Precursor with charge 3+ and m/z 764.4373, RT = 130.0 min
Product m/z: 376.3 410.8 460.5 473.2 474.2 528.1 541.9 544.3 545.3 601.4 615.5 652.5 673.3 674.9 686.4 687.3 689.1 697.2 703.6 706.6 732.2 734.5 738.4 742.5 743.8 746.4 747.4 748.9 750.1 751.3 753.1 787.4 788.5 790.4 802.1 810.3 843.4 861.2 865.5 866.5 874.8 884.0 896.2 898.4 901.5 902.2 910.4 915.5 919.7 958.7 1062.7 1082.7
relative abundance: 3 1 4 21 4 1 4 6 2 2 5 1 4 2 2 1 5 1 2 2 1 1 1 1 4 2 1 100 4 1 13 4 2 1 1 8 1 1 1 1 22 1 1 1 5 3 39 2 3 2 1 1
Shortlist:
1. (tmt)-LQHVLVYFFQNEAPK(tmt): 99%
Mods: a TMT 6/10/11-plex tag on the N-terminus and a TMT 6/10/11-plex tag on K15
Monoisotopic mass: 2290.2880 Da
Mass error: +0.9 ppm
Matched intensity: 49%
Source protein: Ubiquitin carboxyl-terminal hydrolase 28 (USP28, Q96RU2)
Location: 825-839
Species: Homo sapiens
Observed mass: 2290.290 Da
Order taken from the database: L1-V6
Marked peaks: 376.3 = y1+ +K(tmt) | 473.2 = y2+ +P | 544.3 = y3+ +A | 673.3 = y4+ +E | 787.4 = y5+ +N | 919.7 = b6+ | 541.9 = b7++ +Y | 615.5 = b8++ +F | 689.1 = b9++ +F | 753.1 = b10++ +Q | 810.3 = b11++ +N | 874.8 = b12++ +E | 910.4 = b13++ +A | 743.8 = b10-H2O++ | 474.2 = y2+ iso1 | 545.3 = y3+ iso1 | 788.5 = y5+ iso1

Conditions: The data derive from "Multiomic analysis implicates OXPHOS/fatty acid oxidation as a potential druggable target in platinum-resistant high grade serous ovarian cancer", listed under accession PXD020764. The sample analysed here came from Homo sapiens. Paired high grade serous ovarian cancer cell lines taken from three patients before and after acquiring platinum resistance were treated with carboplatin (8 and 24 hours) or vehicle, in biological triplicate, and profiled by multiomics to find pathways linked to resistance. These runs are the acetylome of the cell lines, multiplexed as six TMT-10plex groups, each with a pooled bridge channel. Experimental condition: material: cells; health: high grade serous ovarian cancer; extract: acetyl-lysine peptide enrichment (acetylome); multiplexed conditions: cell line pairs (platinum-sensitive and resistant), carboplatin 8 h, 24 h or vehicle, plus bridge channel. The digesting enzyme was trypsin. MS instrument: Orbitrap Fusion | fragmentation: CID. MS2 resolution: low (0.5 m/z tolerance).